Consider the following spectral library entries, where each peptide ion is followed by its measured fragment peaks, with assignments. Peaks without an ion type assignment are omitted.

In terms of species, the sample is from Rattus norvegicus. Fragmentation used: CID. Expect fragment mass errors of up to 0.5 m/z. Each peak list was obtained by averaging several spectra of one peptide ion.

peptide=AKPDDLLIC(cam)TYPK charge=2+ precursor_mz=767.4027
<peaks>
244.20 = 4 y_2
407.30 = 4 y_3
508.30 = 3 y_4
527.30 = 6 b_5
640.40 = 3 b_6
668.10 = 100 y_11(2+) or y_5
753.40 = 7 b_7
781.40 = 9 y_6
782.40 = 3 y_6+i
866.50 = 8 b_8
894.40 = 14 y_7
895.50 = 5 y_7+i
1007.50 = 16 y_8
1122.50 = 10 y_9
1123.50 = 5 y_9+i
1127.40 = 3 b_10
1290.60 = 11 b_11
1291.60 = 6 b_11+i
1334.50 = 93 y_11
1335.60 = 53 y_11+i
</peaks>
Confidence: 99%

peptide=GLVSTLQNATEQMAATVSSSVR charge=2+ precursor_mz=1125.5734
<peaks>
535.30 = 100 y_5
634.30 = 33 y_6
735.50 = 87 y_7
736.50 = 23 y_7+i
806.50 = 60 y_8
807.50 = 18 y_8+i
877.40 = 47 y_9
1008.50 = 27 y_10
1096.40 = 18 b_11-H2O
1265.60 = 19 y_12
1366.60 = 31 y_13
1367.60 = 19 y_13+i
1373.50 = 18 b_13
1437.60 = 17 y_14
1498.60 = 15 b_15-NH3
1515.50 = 38 b_15
1516.40 = 17 b_15+i
1551.70 = 24 y_15
1616.60 = 18 b_16
1679.70 = 22 y_16
1680.70 = 23 y_16+i
1715.60 = 32 b_17
1716.60 = 23 b_17+i
</peaks>
Confidence: 99%